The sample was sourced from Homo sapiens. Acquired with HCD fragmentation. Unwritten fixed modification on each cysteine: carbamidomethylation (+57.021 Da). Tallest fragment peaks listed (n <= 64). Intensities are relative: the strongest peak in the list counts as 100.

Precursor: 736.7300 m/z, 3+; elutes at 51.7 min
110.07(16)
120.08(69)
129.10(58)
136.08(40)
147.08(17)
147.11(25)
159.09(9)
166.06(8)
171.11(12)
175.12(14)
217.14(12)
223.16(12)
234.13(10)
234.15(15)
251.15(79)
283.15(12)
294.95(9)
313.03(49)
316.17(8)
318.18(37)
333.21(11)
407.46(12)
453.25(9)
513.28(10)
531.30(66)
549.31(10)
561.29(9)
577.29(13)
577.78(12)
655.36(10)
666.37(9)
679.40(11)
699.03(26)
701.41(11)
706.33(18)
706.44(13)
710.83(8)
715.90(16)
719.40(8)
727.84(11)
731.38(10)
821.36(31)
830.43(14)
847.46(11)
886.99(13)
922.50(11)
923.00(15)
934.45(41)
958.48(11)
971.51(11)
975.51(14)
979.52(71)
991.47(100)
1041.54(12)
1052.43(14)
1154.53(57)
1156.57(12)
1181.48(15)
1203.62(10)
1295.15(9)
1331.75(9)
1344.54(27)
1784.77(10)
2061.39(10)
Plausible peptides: {"LHNALNDVKDIQQSLADVSK": 0.99}
PTMs: none; Chemical formula: C94H158N28O33; Calculated monoisotopic mass: 2207.1546 Da; Mass error: +6.1 ppm; Matched intensity: 39%; Protein match: Exocyst complex component 3 (EXOC3, O60645); Protein's organism: Homo sapiens
Assignments:
- immonium H, 110.07
- y1-H2O, 129.10
- y1, 147.11
- a2, 223.16
- y2, 234.15
- b2, 251.15
- y3, 333.21
- b5-H2O, 531.30
- b5, 549.31
- y12²⁺, 666.37
- y19³⁺, 699.03
- y13²⁺, 715.90
- y7, 719.40
- y15²⁺, 830.43
- y8, 847.46
- y16²⁺, 886.99
- y17²⁺, 922.50
- y17²⁺+i, 923.00
- y9-NH3, 958.48
- y9, 975.51
- y18²⁺, 979.52
- y11, 1203.62